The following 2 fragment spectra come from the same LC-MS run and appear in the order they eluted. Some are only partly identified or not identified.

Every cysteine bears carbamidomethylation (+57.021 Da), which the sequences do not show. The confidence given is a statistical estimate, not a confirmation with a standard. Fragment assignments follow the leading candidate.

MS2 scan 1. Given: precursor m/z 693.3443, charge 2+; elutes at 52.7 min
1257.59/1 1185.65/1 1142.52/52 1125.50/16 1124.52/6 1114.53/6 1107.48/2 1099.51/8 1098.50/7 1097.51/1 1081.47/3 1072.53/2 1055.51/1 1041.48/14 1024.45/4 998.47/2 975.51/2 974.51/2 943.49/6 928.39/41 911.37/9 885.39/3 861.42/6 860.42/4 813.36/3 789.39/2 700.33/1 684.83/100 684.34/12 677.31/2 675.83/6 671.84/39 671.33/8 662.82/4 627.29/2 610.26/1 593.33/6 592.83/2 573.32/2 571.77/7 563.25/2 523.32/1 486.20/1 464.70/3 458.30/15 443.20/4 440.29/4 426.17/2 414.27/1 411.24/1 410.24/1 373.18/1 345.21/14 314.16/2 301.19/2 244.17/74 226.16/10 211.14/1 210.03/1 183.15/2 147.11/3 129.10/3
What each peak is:
* 147.11 = y1
* 244.17 = y2
* 345.21 = y3
* 458.30 = y4
* 573.32 = y5
* 943.49 = y8
* 1072.53 = y9
* 314.16 = b2
* 443.20 = b3
* 627.29 = b5
* 813.36 = b6
* 928.39 = b7
* 464.70 = b7++
* 1041.48 = b8
* 1142.52 = b9
* 571.77 = b9++
* 129.10 = y1-H2O
* 226.16 = y2-H2O
* 440.29 = y4-H2O
* 1055.51 = y9-NH3
* 426.17 = b3-NH3
* 610.26 = b5-NH3
* 911.37 = b7-NH3
* 1024.45 = b8-NH3
* 1124.52 = b9-H2O
* 1125.50 = b9-NH3
* 563.25 = b9-NH3++
* 1114.53 = a9
* 684.34 = parent-H2O++
* 684.83 = parent-NH3++
* 486.20 = int(PSWD)
* 700.33 = int(PSWDIT)
Assignment: [Carbamyl]-NREPSWDITPK
Est. probability: 0.60
Other possibilities: nothing close

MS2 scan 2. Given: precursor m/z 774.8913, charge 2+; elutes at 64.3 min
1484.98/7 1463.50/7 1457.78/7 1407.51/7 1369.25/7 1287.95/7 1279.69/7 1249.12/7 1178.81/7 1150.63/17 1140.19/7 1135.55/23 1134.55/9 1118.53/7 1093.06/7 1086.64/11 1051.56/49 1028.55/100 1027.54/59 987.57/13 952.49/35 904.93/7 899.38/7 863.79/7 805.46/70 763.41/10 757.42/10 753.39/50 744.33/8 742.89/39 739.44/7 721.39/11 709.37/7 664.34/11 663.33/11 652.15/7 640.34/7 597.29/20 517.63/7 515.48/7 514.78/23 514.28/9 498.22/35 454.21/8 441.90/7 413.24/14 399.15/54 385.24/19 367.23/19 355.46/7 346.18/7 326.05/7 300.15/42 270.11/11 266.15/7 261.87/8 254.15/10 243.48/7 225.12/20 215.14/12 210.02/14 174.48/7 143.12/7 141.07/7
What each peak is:
* 805.46 = y6
* 952.49 = y7
* 1051.56 = y8
* 1150.63 = y9
* 640.34 = y10++
* 141.07 = b1
* 270.11 = b2
* 399.15 = b3
* 498.22 = b4
* 597.29 = b5
* 744.33 = b6
* 987.57 = y8-CH4SO
* 1086.64 = y9-CH4SO
* 742.89 = parent-CH4SO++
* 346.18 = int(VVM[Oxidation])
Assignment: [Carbamyl]-PEEVVM[Oxidation]PYELRK
Est. probability: 0.90
Other possibilities: nothing close
Taxon: Dehalococcoides mccartyi

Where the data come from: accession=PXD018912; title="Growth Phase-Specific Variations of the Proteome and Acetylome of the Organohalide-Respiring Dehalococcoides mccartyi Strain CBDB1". The sample analysed here came from Dehalococcoides mccartyi CBDB1. Experimental condition: strain: CBDB1; material: cells; medium: carbonate-buffered synthetic medium with acetate, hydrogen and 1,2,3-trichlorobenzene. The digest was prepared with trypsin.